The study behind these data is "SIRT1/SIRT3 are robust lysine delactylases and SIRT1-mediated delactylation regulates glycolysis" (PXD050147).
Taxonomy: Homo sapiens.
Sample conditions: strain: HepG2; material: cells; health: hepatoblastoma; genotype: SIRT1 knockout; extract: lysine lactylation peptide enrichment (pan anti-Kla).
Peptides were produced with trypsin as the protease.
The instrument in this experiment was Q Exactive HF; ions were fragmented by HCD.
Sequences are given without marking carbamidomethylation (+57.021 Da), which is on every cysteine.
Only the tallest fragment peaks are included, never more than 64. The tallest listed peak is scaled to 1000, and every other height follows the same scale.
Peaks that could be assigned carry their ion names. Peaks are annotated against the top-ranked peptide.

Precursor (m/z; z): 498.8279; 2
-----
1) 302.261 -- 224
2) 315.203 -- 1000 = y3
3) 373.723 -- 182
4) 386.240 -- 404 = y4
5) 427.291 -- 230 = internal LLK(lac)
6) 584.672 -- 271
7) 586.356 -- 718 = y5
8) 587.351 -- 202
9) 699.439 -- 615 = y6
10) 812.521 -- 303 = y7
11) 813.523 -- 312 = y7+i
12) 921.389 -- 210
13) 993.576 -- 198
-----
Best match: LALLK(lac)APAK
Chance of being right: 75%
Runners-up: another sequence or form, 25%